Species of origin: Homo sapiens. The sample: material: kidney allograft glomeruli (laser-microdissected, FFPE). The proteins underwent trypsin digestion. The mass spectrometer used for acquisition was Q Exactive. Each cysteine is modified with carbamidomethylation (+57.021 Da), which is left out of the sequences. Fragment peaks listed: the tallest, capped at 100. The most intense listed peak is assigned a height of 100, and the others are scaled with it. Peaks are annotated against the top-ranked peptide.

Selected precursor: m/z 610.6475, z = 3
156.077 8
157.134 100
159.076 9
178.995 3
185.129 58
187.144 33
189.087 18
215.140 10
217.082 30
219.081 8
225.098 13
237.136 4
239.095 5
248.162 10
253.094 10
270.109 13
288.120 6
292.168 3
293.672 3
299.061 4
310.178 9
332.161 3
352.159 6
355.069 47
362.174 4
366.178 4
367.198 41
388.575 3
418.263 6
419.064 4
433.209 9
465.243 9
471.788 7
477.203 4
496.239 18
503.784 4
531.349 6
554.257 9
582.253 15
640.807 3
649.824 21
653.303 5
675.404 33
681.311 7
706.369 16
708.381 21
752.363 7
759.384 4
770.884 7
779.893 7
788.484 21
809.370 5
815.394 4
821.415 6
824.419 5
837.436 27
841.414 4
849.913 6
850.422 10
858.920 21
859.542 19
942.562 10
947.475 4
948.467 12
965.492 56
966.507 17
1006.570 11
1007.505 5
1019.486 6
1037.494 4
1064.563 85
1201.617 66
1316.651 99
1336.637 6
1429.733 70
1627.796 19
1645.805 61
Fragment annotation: [(157.13, "a2"), (1316.65, "y11"), (1064.56, "y9"), (1429.73, "y12"), (1201.62, "y10"), (1645.81, "y14"), (185.13, "b2"), (965.49, "y8"), (367.20, "y3"), (217.08, "internal SE"), (837.44, "y7"), (858.92, "y15 2+"), (649.82, "y11-H2O 2+"), (1627.80, "y14-H2O"), (496.24, "y4"), (189.09, "internal SE-CO"), (706.37, "y12-H2O 2+"), (225.10, "internal DH-CO"), (270.11, "internal ASE-H2O"), (948.47, "y8-NH3"), (850.42, "y15-NH3 2+"), (253.09, "internal DH"), (310.18, "y2"), (159.08, "internal AS"), (465.24, "internal LDHV"), (779.89, "y13 2+"), (752.36, "b14-NH3 2+"), (770.88, "y13-H2O 2+"), (849.91, "y15-H2O 2+"), (352.16, "internal DHV"), (288.12, "internal ASE"), (366.18, "internal LDH"), (947.48, "y8-H2O"), (237.14, "internal HV")]
Peptide call: LASELDHVQEVLEGYK
Confidence: 99%
Not ruled out: -
Modifications: none
Formula: C81H128N20O28
Calculated monoisotopic mass: 1828.9207 Da
Precursor error: -0.0 ppm
Intensity explained: 70%
Observed mass: 1828.921 Da
Probable co-eluting peptide: TLM(ox)ALGSLAVTK [z=2] - b2 215.14, y2 248.16, b3 362.17, y4 418.26, b4 433.21, y5 531.35, y7 675.40, y8 788.48